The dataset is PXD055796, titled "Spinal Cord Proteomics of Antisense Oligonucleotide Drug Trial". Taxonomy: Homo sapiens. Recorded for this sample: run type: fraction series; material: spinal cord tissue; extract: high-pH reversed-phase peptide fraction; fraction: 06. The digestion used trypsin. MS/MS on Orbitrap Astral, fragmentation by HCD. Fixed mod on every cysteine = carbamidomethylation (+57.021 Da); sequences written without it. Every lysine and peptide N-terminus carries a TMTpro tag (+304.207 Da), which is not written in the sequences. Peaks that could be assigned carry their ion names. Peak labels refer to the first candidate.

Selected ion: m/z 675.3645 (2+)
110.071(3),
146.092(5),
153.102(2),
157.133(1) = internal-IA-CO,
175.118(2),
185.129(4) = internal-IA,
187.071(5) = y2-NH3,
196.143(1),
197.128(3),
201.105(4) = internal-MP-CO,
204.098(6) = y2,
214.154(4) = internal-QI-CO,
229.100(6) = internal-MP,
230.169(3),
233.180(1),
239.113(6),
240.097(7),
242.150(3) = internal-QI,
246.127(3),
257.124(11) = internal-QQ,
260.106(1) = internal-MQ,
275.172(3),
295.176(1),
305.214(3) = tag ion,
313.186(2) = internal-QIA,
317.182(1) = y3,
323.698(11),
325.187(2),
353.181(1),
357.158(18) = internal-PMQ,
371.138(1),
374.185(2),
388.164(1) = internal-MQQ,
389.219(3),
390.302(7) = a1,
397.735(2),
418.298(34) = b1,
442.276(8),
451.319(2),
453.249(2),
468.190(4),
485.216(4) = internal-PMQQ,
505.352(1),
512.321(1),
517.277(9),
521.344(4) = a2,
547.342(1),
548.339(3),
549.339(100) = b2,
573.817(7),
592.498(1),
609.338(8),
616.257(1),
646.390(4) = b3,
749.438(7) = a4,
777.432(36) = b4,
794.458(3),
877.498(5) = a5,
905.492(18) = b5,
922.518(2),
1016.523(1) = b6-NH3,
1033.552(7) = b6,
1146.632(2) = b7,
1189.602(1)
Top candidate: LMPMQQIAN - almost certain
PTMs: only the fixed ones
Calculated mass: 1348.7168 Da
Share of listed intensity explained: 72%
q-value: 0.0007
Protein match: Succinyl-CoA:3-ketoacid coenzyme A transferase 1, mitochondrial (OXCT1, P55809)
Position in protein: 512-520
Species: Homo sapiens